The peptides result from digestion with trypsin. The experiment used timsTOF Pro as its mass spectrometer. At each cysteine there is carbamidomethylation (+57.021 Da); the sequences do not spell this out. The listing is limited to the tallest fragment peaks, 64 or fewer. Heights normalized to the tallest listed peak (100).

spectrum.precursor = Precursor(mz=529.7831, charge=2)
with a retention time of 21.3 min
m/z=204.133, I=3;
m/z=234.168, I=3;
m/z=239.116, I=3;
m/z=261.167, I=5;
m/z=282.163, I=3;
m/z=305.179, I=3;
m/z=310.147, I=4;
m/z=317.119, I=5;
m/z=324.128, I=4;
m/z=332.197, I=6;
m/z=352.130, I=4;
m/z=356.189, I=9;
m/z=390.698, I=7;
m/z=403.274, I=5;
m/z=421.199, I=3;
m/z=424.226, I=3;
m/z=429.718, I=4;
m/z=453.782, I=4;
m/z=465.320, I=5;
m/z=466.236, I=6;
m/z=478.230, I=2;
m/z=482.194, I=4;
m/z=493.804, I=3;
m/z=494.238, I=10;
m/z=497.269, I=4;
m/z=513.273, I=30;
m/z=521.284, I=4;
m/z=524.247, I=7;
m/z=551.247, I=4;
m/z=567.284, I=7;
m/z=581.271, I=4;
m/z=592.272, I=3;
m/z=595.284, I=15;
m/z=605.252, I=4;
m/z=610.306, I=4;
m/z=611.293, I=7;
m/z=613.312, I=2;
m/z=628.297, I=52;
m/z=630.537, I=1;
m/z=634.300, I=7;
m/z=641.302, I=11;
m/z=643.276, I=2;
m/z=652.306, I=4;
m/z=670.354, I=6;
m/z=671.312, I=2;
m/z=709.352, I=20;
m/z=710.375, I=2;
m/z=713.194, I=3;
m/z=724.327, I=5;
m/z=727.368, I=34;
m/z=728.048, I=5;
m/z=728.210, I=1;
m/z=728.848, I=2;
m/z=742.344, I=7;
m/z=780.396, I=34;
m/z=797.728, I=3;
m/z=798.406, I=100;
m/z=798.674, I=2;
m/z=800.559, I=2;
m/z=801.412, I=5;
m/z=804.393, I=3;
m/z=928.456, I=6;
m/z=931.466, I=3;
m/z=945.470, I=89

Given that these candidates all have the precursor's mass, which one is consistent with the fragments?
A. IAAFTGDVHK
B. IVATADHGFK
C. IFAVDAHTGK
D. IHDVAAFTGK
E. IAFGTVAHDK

The answer is IFAVDAHTGK, option C.

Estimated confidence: 0.99
Peak labels:
y2: 204.133
y3: 305.179
int(AHT): 310.147
int(DAH): 324.128
b3: 332.197
y8-H2O++: 390.698
y4-H2O: 424.226
y5: 513.273
y6: 628.297
y7-H2O: 709.352
y7: 727.368
y8-H2O: 780.396
y8: 798.406
y9: 945.470